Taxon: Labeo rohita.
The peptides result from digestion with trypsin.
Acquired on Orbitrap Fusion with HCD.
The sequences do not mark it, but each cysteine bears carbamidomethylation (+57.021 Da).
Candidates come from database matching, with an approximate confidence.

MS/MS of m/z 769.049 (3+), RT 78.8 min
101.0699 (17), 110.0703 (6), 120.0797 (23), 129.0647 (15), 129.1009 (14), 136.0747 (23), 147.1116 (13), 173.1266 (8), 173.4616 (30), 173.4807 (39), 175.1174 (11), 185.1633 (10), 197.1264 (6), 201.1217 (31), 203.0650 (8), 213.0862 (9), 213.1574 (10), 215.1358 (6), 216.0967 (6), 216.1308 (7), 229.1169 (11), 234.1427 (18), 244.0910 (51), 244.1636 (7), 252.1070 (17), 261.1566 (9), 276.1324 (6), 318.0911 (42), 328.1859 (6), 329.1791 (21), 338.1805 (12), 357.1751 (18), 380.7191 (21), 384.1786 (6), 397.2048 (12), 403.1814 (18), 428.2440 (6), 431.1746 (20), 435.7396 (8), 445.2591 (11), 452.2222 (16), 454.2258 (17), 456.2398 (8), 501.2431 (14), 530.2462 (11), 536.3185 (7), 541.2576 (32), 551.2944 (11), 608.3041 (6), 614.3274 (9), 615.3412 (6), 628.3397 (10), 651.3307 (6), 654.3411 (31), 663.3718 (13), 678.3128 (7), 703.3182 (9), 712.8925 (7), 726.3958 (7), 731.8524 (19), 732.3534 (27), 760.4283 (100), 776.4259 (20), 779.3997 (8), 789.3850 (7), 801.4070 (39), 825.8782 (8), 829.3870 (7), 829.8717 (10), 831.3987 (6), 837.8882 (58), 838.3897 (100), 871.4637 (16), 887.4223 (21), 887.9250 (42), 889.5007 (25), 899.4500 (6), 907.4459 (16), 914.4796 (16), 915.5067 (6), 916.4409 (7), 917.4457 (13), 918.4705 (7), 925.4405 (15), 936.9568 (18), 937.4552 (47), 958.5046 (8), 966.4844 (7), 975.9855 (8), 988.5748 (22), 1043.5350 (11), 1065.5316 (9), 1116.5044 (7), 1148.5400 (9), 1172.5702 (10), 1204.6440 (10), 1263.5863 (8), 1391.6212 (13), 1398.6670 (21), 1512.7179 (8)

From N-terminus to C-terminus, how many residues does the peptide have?
Length: 21 residues.

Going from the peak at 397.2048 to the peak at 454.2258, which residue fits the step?
Subtraction gives 57.0210, which matches the residue mass of glycine (G) (57.0215).

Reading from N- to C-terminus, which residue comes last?
It is lysine (K).

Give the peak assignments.
101.0699 is a2, 110.0703 is imm(H), 120.0797 is imm(F), 129.0647 is b2, 129.1009 is y1-H2O, 136.0747 is imm(Y), 147.1116 is y1, 216.0967 is a3, 216.1308 is y2-H2O, 234.1427 is y2, 244.0910 is b3, 328.1859 is internal-DLV, 329.1791 is a4, 338.1805 is internal-SIH, 357.1751 is b4, 397.2048 is y3, 428.2440 is a5, 452.2222 is internal-SIHN, 454.2258 is y4, 456.2398 is b5, 541.2576 is y5, 654.3411 is y6, 801.4070 is y7, 916.4409 is y16-H2O(2+), 917.4457 is b17-H2O(2+), 925.4405 is y16(2+), 1043.5350 is y9, 1172.5702 is y10, 1391.6212 is b13, 1398.6670 is y12, 1512.7179 is y13

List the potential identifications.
{"GADLVSIHNPEEEIFLSGYSK": "near certain, 99%"}
Probably mixed in: LPDLHTVIVTDSQQPGAFQIK, charge 3, m/z 769.75; its peaks: 760.4283 is y7, 776.4259 is b7, 889.5007 is b8, 988.5748 is b9, 1204.6440 is b11